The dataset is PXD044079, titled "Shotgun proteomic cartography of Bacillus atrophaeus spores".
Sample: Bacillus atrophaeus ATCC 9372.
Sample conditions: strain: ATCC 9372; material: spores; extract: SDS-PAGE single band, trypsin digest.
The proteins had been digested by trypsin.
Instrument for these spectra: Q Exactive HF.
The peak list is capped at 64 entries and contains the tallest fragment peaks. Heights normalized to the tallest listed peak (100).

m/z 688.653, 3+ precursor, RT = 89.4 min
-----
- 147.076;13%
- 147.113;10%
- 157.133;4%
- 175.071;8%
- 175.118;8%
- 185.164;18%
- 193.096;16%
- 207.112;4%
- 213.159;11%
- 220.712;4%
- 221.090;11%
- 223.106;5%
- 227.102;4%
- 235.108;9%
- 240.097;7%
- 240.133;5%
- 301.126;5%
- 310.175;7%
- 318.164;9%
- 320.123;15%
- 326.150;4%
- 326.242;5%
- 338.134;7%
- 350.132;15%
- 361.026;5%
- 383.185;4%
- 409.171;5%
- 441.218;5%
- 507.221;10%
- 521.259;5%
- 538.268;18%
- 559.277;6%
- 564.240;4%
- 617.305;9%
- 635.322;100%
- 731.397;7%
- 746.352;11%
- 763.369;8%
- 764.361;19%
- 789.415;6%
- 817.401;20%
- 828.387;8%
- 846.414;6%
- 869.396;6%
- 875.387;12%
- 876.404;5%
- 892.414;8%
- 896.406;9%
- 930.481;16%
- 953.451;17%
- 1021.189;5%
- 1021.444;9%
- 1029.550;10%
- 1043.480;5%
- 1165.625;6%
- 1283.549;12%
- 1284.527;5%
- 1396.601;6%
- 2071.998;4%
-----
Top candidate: SSYAMKIDFEQEPPMYK - almost certain
Formula: C93H138N20O29S2
Calculated monoisotopic mass: 2062.9380 Da
Intensity explained: 52%
Source protein: Oligopeptide ABC transporter ATP-binding protein (BATR1942_03365, A0ABM5LUV5)
Protein positions: 293-309
Neutral mass: 2062.937 Da
Identified fragments:
-----
- 147.076;13% [a2]
- 147.113;10% [y1]
- 157.133;4% [?]
- 175.071;8% [b2]
- 175.118;8% [?]
- 185.164;18% [?]
- 193.096;16% [?]
- 207.112;4% [YA-CO internal]
- 213.159;11% [?]
- 220.712;4% [?]
- 221.090;11% [?]
- 223.106;5% [?]
- 227.102;4% [EP internal]
- 235.108;9% [YA internal]
- 240.097;7% [?]
- 240.133;5% [?]
- 301.126;5% [?]
- 310.175;7% [y2]
- 318.164;9% [y5++]
- 320.123;15% [b3-H2O]
- 326.150;4% [PPM internal]
- 326.242;5% [?]
- 338.134;7% [b3]
- 350.132;15% [?]
- 361.026;5% [?]
- 383.185;4% [?]
- 409.171;5% [b4]
- 441.218;5% [y3]
- 507.221;10% [?]
- 521.259;5% [?]
- 538.268;18% [y4]
- 559.277;6% [?]
- 564.240;4% [?]
- 617.305;9% [?]
- 635.322;100% [y5]
- 731.397;7% [?]
- 746.352;11% [y6-H2O]
- 763.369;8% [b7-H2O]
- 764.361;19% [y6]
- 789.415;6% [?]
- 817.401;20% [?]
- 828.387;8% [y13++]
- 846.414;6% [?]
- 869.396;6% [?]
- 875.387;12% [y7-NH3]
- 876.404;5% [?]
- 892.414;8% [y7]
- 896.406;9% [b8]
- 930.481;16% [?]
- 953.451;17% [?]
- 1021.189;5% [?]
- 1021.444;9% [?]
- 1029.550;10% [?]
- 1043.480;5% [b9]
- 1165.625;6% [?]
- 1283.549;12% [y10]
- 1284.527;5% [?]
- 1396.601;6% [?]
- 2071.998;4% [?]
-----